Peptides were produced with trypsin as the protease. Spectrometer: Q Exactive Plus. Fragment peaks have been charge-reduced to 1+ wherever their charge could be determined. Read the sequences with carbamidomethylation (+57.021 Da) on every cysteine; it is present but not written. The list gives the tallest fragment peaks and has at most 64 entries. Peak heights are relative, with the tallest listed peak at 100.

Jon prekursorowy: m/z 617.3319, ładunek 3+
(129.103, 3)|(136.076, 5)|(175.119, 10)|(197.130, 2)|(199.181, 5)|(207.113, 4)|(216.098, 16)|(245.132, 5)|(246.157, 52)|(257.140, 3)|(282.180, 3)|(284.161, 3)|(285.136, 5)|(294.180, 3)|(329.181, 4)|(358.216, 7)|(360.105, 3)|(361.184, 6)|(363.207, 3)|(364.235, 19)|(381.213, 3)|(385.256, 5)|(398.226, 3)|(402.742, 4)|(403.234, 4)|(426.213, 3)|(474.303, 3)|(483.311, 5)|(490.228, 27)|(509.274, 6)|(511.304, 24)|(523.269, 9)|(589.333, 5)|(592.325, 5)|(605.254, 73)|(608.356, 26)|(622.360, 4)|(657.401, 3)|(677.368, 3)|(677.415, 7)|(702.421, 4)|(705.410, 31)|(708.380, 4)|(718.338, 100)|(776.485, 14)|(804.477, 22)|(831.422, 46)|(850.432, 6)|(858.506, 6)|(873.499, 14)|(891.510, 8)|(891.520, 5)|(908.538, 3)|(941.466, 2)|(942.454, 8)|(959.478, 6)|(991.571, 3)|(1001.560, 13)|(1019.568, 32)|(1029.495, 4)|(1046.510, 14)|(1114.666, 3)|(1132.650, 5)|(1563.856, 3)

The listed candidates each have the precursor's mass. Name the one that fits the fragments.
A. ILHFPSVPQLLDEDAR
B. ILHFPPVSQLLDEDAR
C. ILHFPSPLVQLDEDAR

B - ILHFPPVSQLLDEDAR. Matched b and y ions: 14 for A, 18 for B and 10 for C.

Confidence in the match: 99%
Assigned peaks:
y1 175.119
internal-PV 197.130
a2 199.181
internal-SQ 216.098
internal-FP 245.132
y2 246.157
internal-HF-CO 257.140
internal-PVS 284.161
internal-HF 285.136
internal-PPV 294.180
internal-SQL 329.181
internal-DED 360.105
y3 361.184
b3 364.235
internal-PPVS 381.213
internal-LHF 398.226
b7++ 402.742
a4 483.311
y4 490.228
internal-PPVSQ 509.274
b4 511.304
y5 605.254
b5 608.356
internal-PPVSQL 622.360
a6 677.415
b6 705.410
y6 718.338
a7 776.485
b7 804.477
y7 831.422
b8-H2O 873.499
b8 891.510
y8-H2O 941.466
y8-NH3 942.454
y8 959.478
a9 991.571
b9-H2O 1001.560
b9 1019.568
y9-NH3 1029.495
y9 1046.510
b10 1132.650